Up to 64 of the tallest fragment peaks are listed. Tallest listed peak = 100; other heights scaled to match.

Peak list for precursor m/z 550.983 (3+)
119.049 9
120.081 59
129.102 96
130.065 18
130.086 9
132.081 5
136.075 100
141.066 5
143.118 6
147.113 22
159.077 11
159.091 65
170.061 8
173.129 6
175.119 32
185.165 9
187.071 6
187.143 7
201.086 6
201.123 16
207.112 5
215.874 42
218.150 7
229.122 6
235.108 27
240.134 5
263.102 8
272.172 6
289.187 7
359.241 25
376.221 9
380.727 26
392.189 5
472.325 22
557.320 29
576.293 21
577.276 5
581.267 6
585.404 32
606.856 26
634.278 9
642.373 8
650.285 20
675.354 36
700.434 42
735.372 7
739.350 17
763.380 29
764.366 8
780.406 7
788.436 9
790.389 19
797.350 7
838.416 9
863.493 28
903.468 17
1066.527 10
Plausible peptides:
- KRFDQIYDLIAIR: secure, 99%
Modified residues: none; Molecular formula: C76H123N21O20; Backbone bonds with an ion: 7 of 12; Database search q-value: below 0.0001; Protein: GTP diphosphokinase (IGS65_007020, A0AAX1K114); Species: Streptococcus mutans; Precursor neutral mass: 1649.927 Da; Residues the ladder does not order: K1-Q5, A11-I12
Peak assignments: 175.12 (y1+ +R), 359.24 (y3+ +AI), 472.33 (y4+ +I), 585.40 (y5+ +L), 700.43 (y6+ +D), 863.49 (y7+ +Y), 675.35 (b5+), 788.44 (b6+ +I), 1066.53 (b8+ +YD), 120.08 (imm F), 136.08 (imm Y)

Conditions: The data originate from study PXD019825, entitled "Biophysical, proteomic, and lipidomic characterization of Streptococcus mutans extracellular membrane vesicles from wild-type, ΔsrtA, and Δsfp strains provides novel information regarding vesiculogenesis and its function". Species: Streptococcus mutans serotype C. Peptides were generated by digestion with trypsin. The experiment used Q Exactive HF as its mass spectrometer.